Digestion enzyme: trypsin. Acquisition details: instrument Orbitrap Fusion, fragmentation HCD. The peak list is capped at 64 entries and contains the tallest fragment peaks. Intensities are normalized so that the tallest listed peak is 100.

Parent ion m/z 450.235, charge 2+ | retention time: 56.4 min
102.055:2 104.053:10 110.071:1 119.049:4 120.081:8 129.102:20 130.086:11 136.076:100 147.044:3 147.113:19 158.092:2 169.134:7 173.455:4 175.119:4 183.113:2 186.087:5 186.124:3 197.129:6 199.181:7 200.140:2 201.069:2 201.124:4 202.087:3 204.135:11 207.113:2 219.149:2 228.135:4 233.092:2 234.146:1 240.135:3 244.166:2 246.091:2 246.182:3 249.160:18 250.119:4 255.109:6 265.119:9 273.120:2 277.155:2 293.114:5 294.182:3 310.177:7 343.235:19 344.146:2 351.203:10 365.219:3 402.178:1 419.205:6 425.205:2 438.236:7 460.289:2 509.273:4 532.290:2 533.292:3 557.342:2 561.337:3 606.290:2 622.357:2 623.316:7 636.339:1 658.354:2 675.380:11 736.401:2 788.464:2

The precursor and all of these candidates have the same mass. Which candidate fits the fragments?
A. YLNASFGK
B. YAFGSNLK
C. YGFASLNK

Answer A: YLNASFGK. Matched b and y ion counts: 8 for A, 2 for B and 2 for C.

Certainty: 0.99
Fragment ions: 147.113 y1; 204.135 y2; 351.203 y3; 438.236 y4; 509.273 y5; 623.316 y6; 736.401 y7; 277.155 b2; 129.102 y1-H2O; 130.086 y1-NH3; 186.124 y2-H2O; 606.290 y6-NH3; 249.160 a2; 158.092 internal-NA-CO; 186.087 internal-NA; 200.140 internal-LN-CO; 228.135 internal-LN; 255.109 internal-NAS-H2O; 273.120 internal-NAS; 120.081 imm(F); 136.076 imm(Y)